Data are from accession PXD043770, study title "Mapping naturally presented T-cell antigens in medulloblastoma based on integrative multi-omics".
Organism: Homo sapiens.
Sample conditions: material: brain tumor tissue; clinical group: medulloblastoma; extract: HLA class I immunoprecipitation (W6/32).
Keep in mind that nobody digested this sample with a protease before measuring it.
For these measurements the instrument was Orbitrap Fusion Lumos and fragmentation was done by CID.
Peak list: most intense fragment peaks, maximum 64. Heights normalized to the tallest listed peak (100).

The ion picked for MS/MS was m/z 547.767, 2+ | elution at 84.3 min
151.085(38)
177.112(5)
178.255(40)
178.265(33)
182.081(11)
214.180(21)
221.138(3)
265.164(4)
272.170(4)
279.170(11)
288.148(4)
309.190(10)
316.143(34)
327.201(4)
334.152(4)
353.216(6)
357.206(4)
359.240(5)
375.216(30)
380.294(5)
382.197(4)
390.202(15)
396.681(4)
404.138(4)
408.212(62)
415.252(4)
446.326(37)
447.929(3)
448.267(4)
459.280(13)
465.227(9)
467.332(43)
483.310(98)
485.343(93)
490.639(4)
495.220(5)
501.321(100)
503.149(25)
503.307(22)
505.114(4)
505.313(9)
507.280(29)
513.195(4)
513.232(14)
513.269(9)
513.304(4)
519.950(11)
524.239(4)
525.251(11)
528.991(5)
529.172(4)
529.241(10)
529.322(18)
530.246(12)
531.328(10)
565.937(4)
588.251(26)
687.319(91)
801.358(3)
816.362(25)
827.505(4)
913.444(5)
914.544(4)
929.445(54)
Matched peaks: 279.170 [y2] | 390.202 [y3-H2O] | 408.212 [y3] | 507.280 [y4] | 588.251 [b5] | 687.319 [b6] | 816.362 [b7] | 929.445 [b8]
Match: TEEDIVELF [98%]
Mods: none
Chemical formula: C49H75N9O19
Calculated monoisotopic mass: 1093.5179 Da
Matched intensity: 26%
Bonds covered: 4 of 8
Source protein: Polymerase delta-interacting protein 3 (POLDIP3, Q9BY77)
Species: Homo sapiens
Residues the ladder does not order: T1-I5